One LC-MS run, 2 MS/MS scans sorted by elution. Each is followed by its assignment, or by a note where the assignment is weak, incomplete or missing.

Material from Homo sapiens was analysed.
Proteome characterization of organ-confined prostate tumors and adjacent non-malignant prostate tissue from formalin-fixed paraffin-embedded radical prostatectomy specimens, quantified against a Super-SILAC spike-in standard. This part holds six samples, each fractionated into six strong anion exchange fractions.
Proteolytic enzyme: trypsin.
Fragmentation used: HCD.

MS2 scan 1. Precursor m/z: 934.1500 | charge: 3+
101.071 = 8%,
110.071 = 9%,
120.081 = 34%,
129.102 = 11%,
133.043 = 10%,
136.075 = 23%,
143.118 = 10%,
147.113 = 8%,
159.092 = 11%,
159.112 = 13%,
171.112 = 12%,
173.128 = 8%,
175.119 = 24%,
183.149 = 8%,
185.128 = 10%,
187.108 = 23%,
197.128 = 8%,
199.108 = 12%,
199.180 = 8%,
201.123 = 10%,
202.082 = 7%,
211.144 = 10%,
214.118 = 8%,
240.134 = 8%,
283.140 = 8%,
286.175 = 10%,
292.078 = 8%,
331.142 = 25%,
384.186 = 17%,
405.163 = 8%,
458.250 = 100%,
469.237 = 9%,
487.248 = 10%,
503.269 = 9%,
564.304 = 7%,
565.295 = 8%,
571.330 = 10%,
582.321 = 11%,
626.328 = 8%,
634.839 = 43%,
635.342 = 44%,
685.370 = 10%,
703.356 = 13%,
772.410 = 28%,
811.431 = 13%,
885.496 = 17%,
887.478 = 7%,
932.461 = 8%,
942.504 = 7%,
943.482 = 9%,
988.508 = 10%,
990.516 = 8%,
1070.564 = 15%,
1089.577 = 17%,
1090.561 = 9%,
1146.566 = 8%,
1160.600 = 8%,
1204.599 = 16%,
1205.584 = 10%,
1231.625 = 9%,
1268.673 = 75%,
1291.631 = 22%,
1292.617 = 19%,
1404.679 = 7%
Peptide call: SVVNSITGSSNVGDTLPTGQLSNIPWR as its M+1 isotope (leaning); else SVVNSITGSSN[Deamidated]VGDTLPTGQLSNIPWR (doubtful)
A deamidated peptide is hard to tell from a heavier isotope of the unmodified one.
Measured neutral mass: 2799.428 Da (M+1 peak)
Peak identities, assuming the first:
- 101.07: Q immonium
- 159.09: W immonium
- 159.11: a2
- 171.11: int(PT-CO)
- 173.13: int(SI-CO)
- 175.12: y1
- 183.15: int(LP-CO)
- 187.11: b2
- 199.11: int(PT)
- 201.12: int(SI)
- 202.08: int(NS)
- 211.14: int(LP)
- 214.12: int(VN)
- 286.18: b3
- 384.19: int(PTGQ)
- 458.25: y3
- 469.24: b5-H2O
- 487.25: b5
- 571.33: y4
- 582.32: b6-H2O
- 626.33: y11-NH3^2+
- 634.84: y11^2+
- 635.34: y11^2+ iso1
- 685.37: y5
- 772.41: y6
- 885.50: y7
- 932.46: b10
- 1070.56: y9
- 1268.67: y11

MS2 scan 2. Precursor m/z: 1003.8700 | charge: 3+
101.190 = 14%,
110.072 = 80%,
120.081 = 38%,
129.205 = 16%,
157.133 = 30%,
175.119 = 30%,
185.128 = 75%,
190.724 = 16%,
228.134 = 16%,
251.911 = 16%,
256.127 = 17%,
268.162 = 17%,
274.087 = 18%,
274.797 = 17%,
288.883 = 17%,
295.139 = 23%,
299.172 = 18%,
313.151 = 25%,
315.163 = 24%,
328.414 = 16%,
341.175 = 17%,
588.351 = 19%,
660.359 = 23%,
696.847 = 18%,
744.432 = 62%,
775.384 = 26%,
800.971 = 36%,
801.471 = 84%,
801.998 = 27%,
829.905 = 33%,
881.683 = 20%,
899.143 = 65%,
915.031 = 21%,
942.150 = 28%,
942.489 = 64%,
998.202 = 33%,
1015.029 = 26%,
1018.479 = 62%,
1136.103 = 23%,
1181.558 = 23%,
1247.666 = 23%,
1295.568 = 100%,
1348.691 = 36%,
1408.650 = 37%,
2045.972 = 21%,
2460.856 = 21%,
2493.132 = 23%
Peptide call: LAEPSQLLKSAIVHLINYQDDAELATR as its M+1 isotope (leaning); else LAEPSQ[Deamidated]LLKSAIVHLINYQDDAELATR (doubtful)
A deamidated peptide is hard to tell from a heavier isotope of the unmodified one.
Measured neutral mass: 3008.588 Da (M+1 peak)
Peak identities, assuming the first:
- 110.07: H immonium
- 157.13: a2
- 175.12: y1
- 185.13: b2
- 228.13: int(IN)
- 295.14: int(PSQ-H2O)
- 313.15: int(PSQ)
- 660.36: y6
- 744.43: b14^2+
- 775.38: y7
- 800.97: b15^2+
- 801.47: b15^2+ iso1
- 829.91: y14^2+
- 899.14: y24^3+
- 1015.03: y18^2+
- 1018.48: y9
- 1181.56: y10
- 1247.67: y22-NH3^2+
- 1295.57: y11
- 1408.65: y12